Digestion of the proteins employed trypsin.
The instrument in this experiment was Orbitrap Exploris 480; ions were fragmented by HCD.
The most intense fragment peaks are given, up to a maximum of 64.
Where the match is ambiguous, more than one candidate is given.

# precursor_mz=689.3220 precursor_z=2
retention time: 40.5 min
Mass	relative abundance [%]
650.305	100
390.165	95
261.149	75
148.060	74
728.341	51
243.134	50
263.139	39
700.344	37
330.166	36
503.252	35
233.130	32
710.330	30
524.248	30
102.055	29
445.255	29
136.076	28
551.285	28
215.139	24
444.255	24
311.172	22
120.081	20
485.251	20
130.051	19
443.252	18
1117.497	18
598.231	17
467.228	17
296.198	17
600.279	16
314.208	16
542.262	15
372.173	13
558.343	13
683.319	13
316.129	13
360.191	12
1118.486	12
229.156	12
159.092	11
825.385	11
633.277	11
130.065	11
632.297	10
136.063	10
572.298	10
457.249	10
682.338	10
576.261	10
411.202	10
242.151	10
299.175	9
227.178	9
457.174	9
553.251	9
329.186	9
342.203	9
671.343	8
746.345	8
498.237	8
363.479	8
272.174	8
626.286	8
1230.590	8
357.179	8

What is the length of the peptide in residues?
It has 12 residues.

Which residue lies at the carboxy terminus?
E (glutamate).

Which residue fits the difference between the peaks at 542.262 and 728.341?
Gap: 186.079 | Match: tryptophan (W) | Residue mass: 186.079

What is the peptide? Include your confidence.
EGGLQGWPYELE
Probability: 99%
Runners-up: none in contention

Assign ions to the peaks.
m/z 148.06: y1
m/z 261.15: y2
m/z 553.25: y4
m/z 650.31: y5
m/z 357.18: b4
m/z 542.26: b6
m/z 728.34: b7
m/z 825.39: b8
m/z 1117.50: b10
m/z 1230.59: b11
m/z 130.05: y1-H2O
m/z 243.13: y2-H2O
m/z 372.17: y3-H2O
m/z 632.30: y5-H2O
m/z 467.23: b5-H2O
m/z 524.25: b6-H2O
m/z 710.33: b7-H2O
m/z 102.06: a1
m/z 329.19: a4
m/z 700.34: a7
m/z 242.15: int. LQ
m/z 299.18: int. GLQ
m/z 390.17: int. PYE
m/z 485.25: int. LQGW
m/z 503.25: int. PYEL
m/z 136.08: Y immonium
m/z 159.09: W immonium

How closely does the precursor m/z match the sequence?
From the calculated m/z, 689.3197, an error of +3.3 ppm follows.

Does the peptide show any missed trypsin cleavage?
No missed sites.